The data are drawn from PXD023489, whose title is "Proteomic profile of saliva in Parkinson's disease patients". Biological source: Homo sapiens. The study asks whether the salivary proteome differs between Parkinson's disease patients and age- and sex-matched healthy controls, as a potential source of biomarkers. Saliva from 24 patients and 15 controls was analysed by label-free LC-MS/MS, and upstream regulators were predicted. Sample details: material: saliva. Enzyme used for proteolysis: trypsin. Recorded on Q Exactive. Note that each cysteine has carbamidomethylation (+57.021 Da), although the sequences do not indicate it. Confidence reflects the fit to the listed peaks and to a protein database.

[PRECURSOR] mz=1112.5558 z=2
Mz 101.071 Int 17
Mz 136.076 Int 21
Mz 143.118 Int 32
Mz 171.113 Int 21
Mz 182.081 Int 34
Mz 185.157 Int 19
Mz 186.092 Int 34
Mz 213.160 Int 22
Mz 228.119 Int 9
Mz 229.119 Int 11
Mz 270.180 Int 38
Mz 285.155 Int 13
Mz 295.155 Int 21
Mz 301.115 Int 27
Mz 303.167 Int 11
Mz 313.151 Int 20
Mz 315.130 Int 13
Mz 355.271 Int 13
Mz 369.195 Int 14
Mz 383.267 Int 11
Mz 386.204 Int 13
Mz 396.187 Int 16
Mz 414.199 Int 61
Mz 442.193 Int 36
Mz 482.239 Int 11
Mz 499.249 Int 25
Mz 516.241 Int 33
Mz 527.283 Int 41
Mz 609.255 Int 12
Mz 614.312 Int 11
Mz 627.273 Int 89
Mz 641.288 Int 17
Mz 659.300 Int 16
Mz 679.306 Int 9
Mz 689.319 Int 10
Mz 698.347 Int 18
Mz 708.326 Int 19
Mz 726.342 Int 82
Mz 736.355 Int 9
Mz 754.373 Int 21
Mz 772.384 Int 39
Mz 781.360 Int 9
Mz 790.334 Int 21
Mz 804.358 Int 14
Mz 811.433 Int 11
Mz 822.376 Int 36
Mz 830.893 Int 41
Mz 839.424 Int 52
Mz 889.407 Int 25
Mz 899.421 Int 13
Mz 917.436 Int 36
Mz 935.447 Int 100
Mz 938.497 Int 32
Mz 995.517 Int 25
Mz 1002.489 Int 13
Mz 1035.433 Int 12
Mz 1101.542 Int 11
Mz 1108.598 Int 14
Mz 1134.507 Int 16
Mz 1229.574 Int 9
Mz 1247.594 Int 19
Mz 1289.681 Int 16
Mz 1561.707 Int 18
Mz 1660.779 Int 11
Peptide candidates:
1. LDGQISSAYPSQEGQVLVGIY: 99%
Mods: none
Calculated monoisotopic mass: 2223.1059 Da
Error: -4.0 ppm
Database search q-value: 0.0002
Protein match: Pancreatic adenocarcinoma up-regulated factor (ZG16B, Q96DA0)
Precursor neutral mass: 2223.097 Da
Termini: one end was not made by the enzyme
Residues whose order the peaks leave open: L1-D2, G3-Q4, S7-A8, P10-Q12, E13-Q15, L17-I20
Matched peaks: 101.07 [imm. Q]; 136.08 [imm. Y]; 182.08 [y1+]; 229.12 [b2+]; 270.18 [LVG internal]; 285.16 [GQV internal]; 301.12 [DGQ internal]; 313.15 [PSQ internal]; 315.13 [QEG internal]; 383.27 [LVGI internal]; 386.20 [a4+]; 396.19 [b4-H2O+]; 414.20 [b4+]; 442.19 [PSQE internal]; 527.28 [b5+]; 614.31 [b6+]; 627.27 [PSQEGQ internal]; 754.37 [b8-H2O+]; 772.38 [b8+]; 917.44 [b9-H2O+]; 935.45 [b9+]; 1229.57 [b12-H2O+]; 1247.59 [b12+]; 1289.68 [y12+]; 1561.71 [b15+]; 1660.78 [b16+]